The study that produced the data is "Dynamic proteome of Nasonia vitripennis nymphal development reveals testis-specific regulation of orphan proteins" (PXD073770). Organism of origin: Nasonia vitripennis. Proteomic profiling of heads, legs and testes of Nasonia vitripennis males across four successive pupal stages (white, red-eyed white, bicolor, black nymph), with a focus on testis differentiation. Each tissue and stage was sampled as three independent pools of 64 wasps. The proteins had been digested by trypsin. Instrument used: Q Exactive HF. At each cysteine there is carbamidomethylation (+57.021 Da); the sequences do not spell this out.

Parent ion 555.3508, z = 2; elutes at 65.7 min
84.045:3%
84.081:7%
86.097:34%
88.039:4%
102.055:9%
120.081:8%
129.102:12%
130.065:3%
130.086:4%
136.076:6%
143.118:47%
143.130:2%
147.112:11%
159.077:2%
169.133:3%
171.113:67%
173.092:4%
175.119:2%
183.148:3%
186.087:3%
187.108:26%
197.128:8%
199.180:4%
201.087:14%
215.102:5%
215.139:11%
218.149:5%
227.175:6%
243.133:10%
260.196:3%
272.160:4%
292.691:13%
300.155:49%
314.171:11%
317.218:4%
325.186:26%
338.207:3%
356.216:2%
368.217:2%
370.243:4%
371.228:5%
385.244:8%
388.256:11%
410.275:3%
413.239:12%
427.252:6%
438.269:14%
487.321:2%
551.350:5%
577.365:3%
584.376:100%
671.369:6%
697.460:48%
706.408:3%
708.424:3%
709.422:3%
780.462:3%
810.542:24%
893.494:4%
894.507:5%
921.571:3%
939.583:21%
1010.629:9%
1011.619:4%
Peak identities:
147.112,y1+
260.196,y2+
388.256,y3+
487.321,y4+
584.376,y5+
292.691,y5++
697.460,y6+
810.542,y7+
939.583,y8+
1010.629,y9+
171.113,b2+
300.155,b3+
413.239,b4+
129.102,y1-H2O+
130.086,y1-NH3+
370.243,y3-H2O+
371.228,y3-NH3+
921.571,y8-H2O+
143.118,a2+
272.160,a3+
385.244,a4+
169.133,int PV-CO
173.092,int AE-CO
197.128,int PV
199.180,int IL-CO
201.087,int AE
215.139,int EI-CO
227.175,int IL
243.133,int EI
314.171,int AEI
325.186,int PVQ
338.207,int EIL-H2O
356.216,int EIL
427.252,int AEIL
438.269,int LPVQ
84.045,imm. E-H2O
84.081,imm. K-NH3
86.097,imm. L/I
102.055,imm. E
Top candidate: VAEILPVQLK (99%)
Mods: none
Chemical formula: C52H92N12O14
Calculated mass: 1108.6856 Da
Mass error: +1.3 ppm
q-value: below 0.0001
Neutral mass: 1108.687 Da
Residues whose order the peaks leave open: none